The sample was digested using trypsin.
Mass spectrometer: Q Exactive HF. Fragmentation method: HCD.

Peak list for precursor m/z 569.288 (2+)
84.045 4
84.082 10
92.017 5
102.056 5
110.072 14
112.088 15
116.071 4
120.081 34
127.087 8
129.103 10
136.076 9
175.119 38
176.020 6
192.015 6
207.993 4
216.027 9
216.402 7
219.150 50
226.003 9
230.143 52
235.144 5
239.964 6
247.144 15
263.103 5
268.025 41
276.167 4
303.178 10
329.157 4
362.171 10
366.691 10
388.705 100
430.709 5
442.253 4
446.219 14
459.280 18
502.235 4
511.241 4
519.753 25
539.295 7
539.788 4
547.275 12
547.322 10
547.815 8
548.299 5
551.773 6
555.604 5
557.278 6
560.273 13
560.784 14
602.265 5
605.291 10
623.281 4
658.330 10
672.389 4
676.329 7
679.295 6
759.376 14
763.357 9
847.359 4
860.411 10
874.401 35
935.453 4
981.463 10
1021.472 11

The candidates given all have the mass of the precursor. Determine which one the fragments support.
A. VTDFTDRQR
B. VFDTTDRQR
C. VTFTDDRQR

Pick B, VFDTTDRQR.

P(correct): 0.99
Identified fragments: Q-NH3 immonium at 84.045; R-NH3 immonium at 112.088; F immonium at 120.081; y1 at 175.119; a2 at 219.150; b2 at 247.144; int FD at 263.103; y2 at 303.178; b3 at 362.171; y6++ at 388.705; y3-NH3 at 442.253; y7++ at 446.219; y3 at 459.280; y8-NH3++ at 511.241; y8++ at 519.753; y4-NH3 at 557.278; y5-NH3 at 658.330; b6 at 679.295; y6-NH3 at 759.376; y7-NH3 at 874.401; y8-NH3 at 1021.472